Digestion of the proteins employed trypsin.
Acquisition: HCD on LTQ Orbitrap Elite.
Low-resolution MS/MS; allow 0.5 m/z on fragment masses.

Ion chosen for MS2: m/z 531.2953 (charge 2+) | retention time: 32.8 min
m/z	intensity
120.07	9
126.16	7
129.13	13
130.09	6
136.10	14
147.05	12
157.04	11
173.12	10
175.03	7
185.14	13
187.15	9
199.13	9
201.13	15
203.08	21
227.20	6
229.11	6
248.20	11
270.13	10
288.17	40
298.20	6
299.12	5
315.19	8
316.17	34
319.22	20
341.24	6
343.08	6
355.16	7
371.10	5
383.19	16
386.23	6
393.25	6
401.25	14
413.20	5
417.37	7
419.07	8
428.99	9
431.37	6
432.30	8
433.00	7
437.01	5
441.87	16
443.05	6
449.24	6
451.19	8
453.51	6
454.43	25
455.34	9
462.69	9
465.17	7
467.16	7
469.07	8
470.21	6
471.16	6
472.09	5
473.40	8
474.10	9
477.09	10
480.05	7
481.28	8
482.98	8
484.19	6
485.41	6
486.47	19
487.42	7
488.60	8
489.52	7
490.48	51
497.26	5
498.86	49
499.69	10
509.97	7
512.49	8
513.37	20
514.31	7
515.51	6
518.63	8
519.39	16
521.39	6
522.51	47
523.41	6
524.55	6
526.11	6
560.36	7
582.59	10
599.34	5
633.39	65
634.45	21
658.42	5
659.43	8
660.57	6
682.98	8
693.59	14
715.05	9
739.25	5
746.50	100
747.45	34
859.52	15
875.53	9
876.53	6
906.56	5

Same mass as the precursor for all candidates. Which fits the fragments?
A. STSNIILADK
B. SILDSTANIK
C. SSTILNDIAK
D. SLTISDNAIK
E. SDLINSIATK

Candidate E.

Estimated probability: 0.99
Peak labels: 129.13 -> y1-H2O, 147.05 -> y1, 175.03 -> a2, 185.14 -> b2-H2O, 203.08 -> b2, 248.20 -> y2, 288.17 -> a3, 298.20 -> b3-H2O, 316.17 -> b3, 319.22 -> y3, 401.25 -> a4, 432.30 -> y4, 519.39 -> y5, 522.51 -> p-H2O²⁺, 633.39 -> y6, 634.45 -> y6 isotope, 746.50 -> y7, 747.45 -> y7 isotope, 859.52 -> y8